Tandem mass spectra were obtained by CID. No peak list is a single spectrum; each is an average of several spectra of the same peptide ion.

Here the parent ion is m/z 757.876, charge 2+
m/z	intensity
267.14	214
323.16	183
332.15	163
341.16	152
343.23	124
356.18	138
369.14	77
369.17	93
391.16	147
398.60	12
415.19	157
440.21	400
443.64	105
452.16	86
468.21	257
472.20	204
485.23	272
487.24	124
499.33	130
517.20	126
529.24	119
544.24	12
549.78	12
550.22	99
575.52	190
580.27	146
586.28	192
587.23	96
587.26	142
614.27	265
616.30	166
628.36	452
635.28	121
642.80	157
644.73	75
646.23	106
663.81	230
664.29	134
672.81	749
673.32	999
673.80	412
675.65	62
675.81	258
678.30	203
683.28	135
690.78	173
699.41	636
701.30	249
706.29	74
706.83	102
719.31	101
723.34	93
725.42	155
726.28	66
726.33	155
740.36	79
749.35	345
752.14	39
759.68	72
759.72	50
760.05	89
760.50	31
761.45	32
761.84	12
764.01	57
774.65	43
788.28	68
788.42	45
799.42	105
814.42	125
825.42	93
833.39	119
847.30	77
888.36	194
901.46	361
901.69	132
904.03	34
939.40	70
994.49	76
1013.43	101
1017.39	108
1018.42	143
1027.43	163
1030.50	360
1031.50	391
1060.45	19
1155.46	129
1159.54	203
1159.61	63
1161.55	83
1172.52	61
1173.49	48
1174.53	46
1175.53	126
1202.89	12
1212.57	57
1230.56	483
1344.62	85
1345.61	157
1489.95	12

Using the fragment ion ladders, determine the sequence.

Precursor at m/z 757.876 and 2+, hence neutral mass 1513.737 Da.

The y ions, taken from the C-terminus, build up from water plus a proton (19.018):
y ion 343.23: +324.21 = a gap, left open
y ion 499.33: +156.10 = R
y ion 628.36: +129.03 = E
y ion 699.41: +71.05 = A
y ion 814.42: +115.01 = D
y ion 901.46: +87.04 = S
y ion 1030.50: +129.04 = E
y ion 1159.54: +129.04 = E
y ion 1230.56: +71.02 = A
y ion 1344.62: +114.06 = N
Difference between MH+ and the last y ion: 170.12 = possibly A + V, or G + L/I (order not shown)

Stepping through the b ions from the N-terminus, beginning from a proton (1.007):
b ion 485.23: +484.22 = a gap, left open
b ion 614.27: +129.04 = E
b ion 701.30: +87.03 = S
b ion 1172.52: +471.22 = a gap, left open
Delta (MH+ - H2O - last b): 324.21 = a gap, left open

Partial sequence: {170.12}NAEESDAER{324.21}.

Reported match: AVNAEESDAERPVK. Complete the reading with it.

170.12 Da is AV, whose residues add up to 170.106.
324.21 Da is PVK, whose residues add up to 324.216.
The peptide's calculated mass is 1513.737 Da.

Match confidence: near certain, 99%
Explained peaks: 673.32 y12^2+i; 672.81 y12^2; 699.41 y6; 1230.56 y11; 628.36 y5; 1031.50 y9+i; 901.46 y8; 1030.50 y9; 749.35 precursor-17^2; 485.23 b5; 614.27 b6; 675.81 b13-18^2; 468.21 b5-17; 701.30 b7; 663.81 y12-18^2; 267.14 b3-18; 472.20 internal-DAER; 1159.54 y10; 586.28 a6; 580.27 y10^2; 683.28 b7-18; 664.29 y12-17^2; 499.33 y4; 1155.46 b11-17; 814.42 y7; 343.23 y3; 635.28 b12^2; 1344.62 y12; 1172.52 b11; 1212.57 y11-18